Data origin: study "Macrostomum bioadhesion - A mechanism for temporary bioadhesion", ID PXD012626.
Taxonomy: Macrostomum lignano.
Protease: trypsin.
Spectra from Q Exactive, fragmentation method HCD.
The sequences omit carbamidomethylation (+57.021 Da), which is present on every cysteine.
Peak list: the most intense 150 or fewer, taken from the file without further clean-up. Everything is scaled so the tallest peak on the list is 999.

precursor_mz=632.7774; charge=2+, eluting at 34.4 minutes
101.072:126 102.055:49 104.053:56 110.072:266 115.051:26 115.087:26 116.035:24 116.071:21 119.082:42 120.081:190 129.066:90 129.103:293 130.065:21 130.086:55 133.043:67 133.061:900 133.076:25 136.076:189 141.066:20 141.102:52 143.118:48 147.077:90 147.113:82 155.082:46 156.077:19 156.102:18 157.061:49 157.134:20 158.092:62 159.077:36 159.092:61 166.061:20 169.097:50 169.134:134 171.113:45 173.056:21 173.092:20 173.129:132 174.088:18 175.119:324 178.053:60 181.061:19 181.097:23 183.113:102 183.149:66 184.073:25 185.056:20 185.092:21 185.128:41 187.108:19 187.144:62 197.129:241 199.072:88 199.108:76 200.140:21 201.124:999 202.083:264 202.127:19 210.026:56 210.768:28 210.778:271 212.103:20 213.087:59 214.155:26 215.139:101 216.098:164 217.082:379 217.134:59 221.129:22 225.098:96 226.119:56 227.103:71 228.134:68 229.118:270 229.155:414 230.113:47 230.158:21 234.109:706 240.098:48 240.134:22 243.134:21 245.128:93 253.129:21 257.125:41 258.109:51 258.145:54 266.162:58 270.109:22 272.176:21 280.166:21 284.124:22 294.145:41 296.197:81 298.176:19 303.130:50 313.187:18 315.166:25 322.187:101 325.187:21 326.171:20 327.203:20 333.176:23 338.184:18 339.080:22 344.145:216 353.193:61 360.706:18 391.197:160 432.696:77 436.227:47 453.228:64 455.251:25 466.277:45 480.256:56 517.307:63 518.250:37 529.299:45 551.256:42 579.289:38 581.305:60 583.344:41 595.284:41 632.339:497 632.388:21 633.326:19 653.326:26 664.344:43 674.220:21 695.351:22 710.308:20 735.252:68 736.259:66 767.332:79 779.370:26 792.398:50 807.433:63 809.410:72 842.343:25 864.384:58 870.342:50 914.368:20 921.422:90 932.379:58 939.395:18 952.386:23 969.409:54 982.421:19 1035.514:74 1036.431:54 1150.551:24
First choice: DLDGPGDDFTGR
Chance of being right: 0.99
Precursor error: +2.8 ppm; Matched intensity: 20%; Bond coverage: 8 of 11; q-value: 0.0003; Protein: Peptidyl-prolyl cis-trans isomerase (BOX15_Mlig012324g1, A0A267GXI0); Residues: 51-62; Measured neutral mass: 1263.540 Da
Peak labels: 175.119: y1 +R, 480.256: y4 +FTG, 595.284: y5 +D, 710.308: y6 +D, 767.332: y7 +G, 864.384: y8 +P, 432.696: y8(2+), 1036.431: y10 +DG, 229.118: b2 +DL, 344.145: b3 +D, 158.092: y1-NH3, 201.124: a2, 212.103: int GPG, 270.109: int DGP, 120.081: imm(F), 202.127: a2 13C